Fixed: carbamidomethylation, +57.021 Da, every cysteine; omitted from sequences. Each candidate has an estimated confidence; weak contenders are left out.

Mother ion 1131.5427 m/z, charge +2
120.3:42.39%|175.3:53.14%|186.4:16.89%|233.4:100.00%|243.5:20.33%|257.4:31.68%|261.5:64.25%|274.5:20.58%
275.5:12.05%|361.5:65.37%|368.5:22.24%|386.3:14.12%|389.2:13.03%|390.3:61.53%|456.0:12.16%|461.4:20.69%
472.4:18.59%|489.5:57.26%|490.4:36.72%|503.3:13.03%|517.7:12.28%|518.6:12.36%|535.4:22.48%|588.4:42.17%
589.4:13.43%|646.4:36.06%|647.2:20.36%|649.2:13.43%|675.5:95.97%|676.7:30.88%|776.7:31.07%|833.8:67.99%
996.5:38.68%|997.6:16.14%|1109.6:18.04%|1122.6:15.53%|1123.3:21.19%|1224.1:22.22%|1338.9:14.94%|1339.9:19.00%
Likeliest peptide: FIEAGQYNDNLYGTSVQSVR selected as M+1 (40%); alternatively FIEAGQYNDN(deam)LYGTSVQSVR (25%); alternatively FIEAGQYN(deam)DNLYGTSVQSVR (15%); alternatively FIEAGQ(deam)YNDNLYGTSVQSVR (5%)
From protein: Disks large homolog 2 (Dlg2, Q91XM9) | Protein's organism: Mus musculus | Measured neutral mass: 2261.071 Da (M+1 peak)
Peaks accounted for (first sequence): 175.3 = y1, 233.4 = a2, 243.5 = b2-H2O, 261.5 = b2, 274.5 = y2, 361.5 = y3, 390.3 = b3, 461.4 = b4, 472.4 = y4-NH3, 489.5 = y4, 518.6 = b5, 588.4 = y5, 589.4 = y5 13C, 646.4 = b6, 675.5 = y6, 776.7 = y7, 833.8 = y8, 996.5 = y9, 997.6 = y9 13C, 1109.6 = y10, 1338.9 = y12

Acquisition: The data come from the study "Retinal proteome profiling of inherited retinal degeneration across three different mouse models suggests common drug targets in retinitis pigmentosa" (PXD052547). The sample derives from Mus musculus. Proteins were digested with trypsin. Spectra were recorded on Orbitrap Fusion Lumos using HCD fragmentation. Fragment masses are of low resolution, good to about 0.5 m/z.